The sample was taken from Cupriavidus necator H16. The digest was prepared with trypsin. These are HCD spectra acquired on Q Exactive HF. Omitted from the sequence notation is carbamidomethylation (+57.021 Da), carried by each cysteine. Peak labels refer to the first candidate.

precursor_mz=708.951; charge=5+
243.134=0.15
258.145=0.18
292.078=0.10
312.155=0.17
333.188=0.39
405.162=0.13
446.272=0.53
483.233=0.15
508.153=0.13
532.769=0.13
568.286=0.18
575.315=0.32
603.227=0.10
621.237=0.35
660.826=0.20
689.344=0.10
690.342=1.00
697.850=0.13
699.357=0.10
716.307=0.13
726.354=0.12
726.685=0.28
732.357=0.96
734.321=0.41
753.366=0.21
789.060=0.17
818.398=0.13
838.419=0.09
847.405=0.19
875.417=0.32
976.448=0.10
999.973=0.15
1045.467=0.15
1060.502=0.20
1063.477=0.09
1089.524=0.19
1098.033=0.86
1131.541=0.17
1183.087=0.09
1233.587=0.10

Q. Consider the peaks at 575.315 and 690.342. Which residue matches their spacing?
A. It works out to 115.027, which fits asparagine (N) with deamidation (residue mass 115.027).

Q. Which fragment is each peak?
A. 333.19 -> y3 +GTR; 446.27 -> y4 +I; 575.32 -> y5 +E; 690.34 -> y6 +N(+0.98); 818.40 -> y7 +Q; 875.42 -> y8 +G; 1060.50 -> y10 +GQ; 1131.54 -> y11 +A; 999.97 -> y18^2; 1098.03 -> y20^2 +PV; 732.36 -> y20^3; 1183.09 -> y22^2 +GI; 789.06 -> y22^3; 508.15 -> b4; 621.24 -> b5 +L; 734.32 -> b6 +I; 847.41 -> b7 +L; 976.45 -> b8 +E; 1063.48 -> b9 +S; 1233.59 -> b11 +LG; 1089.52 -> y20-NH3^2; 603.23 -> b5-H2O; 716.31 -> b6-H2O; 1045.47 -> b9-H2O; 243.13 -> LE internal; 258.15 -> SLG internal; 292.08 -> MC internal; 405.16 -> MCL internal; 699.36 -> PVEVHH internal

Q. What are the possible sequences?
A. SEMCLILESLGIPVEVHHHEVAGQGQN(+0.98)EIGTR (secure)

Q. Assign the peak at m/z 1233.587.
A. m/z 1233.587 is identified as b11, representing the first 11 residues (SEMCLILESLG), charge 1+.